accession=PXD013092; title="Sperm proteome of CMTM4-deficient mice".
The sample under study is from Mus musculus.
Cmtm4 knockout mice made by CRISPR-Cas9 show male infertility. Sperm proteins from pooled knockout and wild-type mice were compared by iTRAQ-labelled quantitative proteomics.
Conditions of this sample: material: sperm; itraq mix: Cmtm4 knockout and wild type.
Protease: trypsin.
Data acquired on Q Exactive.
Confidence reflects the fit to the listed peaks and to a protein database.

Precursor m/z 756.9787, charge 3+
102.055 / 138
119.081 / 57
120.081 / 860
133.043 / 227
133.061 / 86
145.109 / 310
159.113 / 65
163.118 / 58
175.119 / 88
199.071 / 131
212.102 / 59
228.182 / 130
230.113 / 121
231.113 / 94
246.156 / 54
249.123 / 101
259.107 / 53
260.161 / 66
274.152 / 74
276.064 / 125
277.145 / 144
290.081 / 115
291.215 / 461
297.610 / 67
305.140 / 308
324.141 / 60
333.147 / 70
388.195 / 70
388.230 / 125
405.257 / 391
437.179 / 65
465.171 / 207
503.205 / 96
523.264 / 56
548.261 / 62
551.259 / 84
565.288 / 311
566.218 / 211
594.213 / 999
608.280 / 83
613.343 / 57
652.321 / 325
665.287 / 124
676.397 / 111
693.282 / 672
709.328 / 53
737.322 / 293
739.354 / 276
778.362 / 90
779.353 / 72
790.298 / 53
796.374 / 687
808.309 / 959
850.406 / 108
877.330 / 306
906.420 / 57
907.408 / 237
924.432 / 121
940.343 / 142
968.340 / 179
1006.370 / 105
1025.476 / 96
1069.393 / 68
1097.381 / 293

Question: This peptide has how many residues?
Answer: Residues: 16.

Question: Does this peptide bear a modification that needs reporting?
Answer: Yes. What should be reported: an iTRAQ 4-plex tag on the N-terminus, carbamidomethylation on C1, carbamidomethylation on C2, carbamidomethylation on C6, carbamidomethylation on C14 and an iTRAQ 4-plex tag on K16.

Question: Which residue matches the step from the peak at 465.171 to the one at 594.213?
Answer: The gap comes to 129.042. The residue that fits is glutamate (E), residue mass 129.043.

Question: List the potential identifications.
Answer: (itraq4)-C(cam)C(cam)EVDC(cam)EFTQGSSC(cam)NK(itraq4)
Conf.: 0.99
Competing matches: n/a

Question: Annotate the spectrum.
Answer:
- y1, 291.215
- y2, 405.257
- y3, 565.288
- y4, 652.321
- y5, 739.354
- y6, 796.374
- y7, 924.432
- y8, 1025.476
- b1, 305.140
- b2, 465.171
- b3, 594.213
- b4, 693.282
- b5, 808.309
- b6, 968.340
- b7, 1097.381
- y2-NH3, 388.230
- y3-NH3, 548.261
- y6-H2O, 778.362
- y6-NH3, 779.353
- y7-H2O, 906.420
- y7-NH3, 907.408
- b5-H2O, 790.298
- a1, 277.145
- a2, 437.179
- a3, 566.218
- a4, 665.287
- a6, 940.343
- a7, 1069.393
- internal TQ-H2O, 212.102
- internal TQ, 230.113
- internal FT-H2O, 231.113
- internal FT, 249.123
- internal DC(cam), 276.064
- internal C(cam)E, 290.081
- imm. E, 102.055
- imm. F, 120.081
- imm. C(cam), 133.043
- tag ion, 145.109

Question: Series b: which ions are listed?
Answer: b1, b2, b3, b4, b5, b6 and b7.

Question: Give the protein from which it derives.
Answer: Predicted gene 4787 (Gm4787, B2RUD9), residues 443 to 458.